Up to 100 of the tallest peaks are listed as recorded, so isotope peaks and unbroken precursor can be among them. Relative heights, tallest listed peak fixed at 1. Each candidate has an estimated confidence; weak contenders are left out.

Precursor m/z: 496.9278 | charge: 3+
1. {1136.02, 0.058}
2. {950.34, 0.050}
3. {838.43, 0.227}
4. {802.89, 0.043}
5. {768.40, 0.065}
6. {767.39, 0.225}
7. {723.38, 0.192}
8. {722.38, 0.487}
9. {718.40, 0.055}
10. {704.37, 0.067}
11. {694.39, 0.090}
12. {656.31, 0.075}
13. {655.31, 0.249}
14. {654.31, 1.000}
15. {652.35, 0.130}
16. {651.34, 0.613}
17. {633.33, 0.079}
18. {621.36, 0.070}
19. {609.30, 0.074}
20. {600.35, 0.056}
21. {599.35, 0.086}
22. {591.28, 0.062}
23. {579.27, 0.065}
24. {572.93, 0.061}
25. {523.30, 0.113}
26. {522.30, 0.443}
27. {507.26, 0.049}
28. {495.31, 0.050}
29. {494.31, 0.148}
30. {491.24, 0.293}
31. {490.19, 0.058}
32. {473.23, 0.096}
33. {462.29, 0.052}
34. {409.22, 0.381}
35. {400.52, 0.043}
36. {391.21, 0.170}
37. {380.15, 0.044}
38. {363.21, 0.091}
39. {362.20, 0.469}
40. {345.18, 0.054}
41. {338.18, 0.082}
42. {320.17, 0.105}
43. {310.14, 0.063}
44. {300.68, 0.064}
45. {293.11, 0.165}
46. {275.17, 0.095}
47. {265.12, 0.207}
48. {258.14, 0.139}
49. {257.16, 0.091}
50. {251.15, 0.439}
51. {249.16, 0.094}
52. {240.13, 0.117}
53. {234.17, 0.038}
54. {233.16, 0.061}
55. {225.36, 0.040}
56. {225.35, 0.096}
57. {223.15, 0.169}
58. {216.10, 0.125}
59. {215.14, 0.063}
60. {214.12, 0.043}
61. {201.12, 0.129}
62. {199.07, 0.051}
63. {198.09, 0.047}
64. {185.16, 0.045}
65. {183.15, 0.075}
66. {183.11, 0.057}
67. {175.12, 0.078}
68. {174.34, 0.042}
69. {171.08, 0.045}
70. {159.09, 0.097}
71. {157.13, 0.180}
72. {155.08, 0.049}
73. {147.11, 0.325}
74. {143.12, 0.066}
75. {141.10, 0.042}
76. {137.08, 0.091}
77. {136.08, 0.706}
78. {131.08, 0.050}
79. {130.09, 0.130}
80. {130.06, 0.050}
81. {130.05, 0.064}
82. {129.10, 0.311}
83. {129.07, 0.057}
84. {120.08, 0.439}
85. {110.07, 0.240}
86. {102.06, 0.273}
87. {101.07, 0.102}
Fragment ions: 101.07 imm. Q | 102.06 imm. E | 110.07 imm. H | 129.10 y1-H2O | 130.09 y1-NH3 | 136.08 imm. Y | 137.08 imm. Y 13C | 147.11 y1 | 183.11 int. LS-H2O | 198.09 int. SQ-H2O | 201.12 int. LS | 216.10 int. SQ | 223.15 a2 | 251.15 b2 | 257.16 y2-H2O | 258.14 y2-NH3 | 265.12 int. YE-CO | 275.17 y2 | 293.11 int. YE | 320.17 b3-H2O | 338.18 b3 | 345.18 y3-NH3 | 362.20 y3 | 363.21 y3 13C | 380.15 int. YES | 391.21 b4-H2O | 409.22 b4 | 473.23 y4-H2O | 491.24 y4 | 494.31 a5 | 495.31 a5 13C | 522.30 b5 | 523.30 b5 13C | 633.33 b6-H2O | 651.34 b6 | 652.35 b6 13C | 654.31 y5 | 655.31 y5 13C | 656.31 y5 13C2 | 694.39 a7 | 704.37 b7-H2O | 722.38 b7 | 723.38 b7 13C | 767.39 y6 | 768.40 y6 13C | 838.43 y7
Leading candidate: HLSALEAIYESQK - 99%
PTMs: none; Elemental formula: C66H105N17O22; Calculated mass: 1487.7620 Da; Mass error: -0.3 ppm; Explained intensity: 77%; Cleavages seen: 11 of 12; Residues the ladder does not order: H1-L2

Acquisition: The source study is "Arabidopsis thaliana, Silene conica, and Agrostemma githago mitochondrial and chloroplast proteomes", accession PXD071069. The peptides come from proteins digested with trypsin. Fragmentation: HCD; instrument: Q Exactive HF.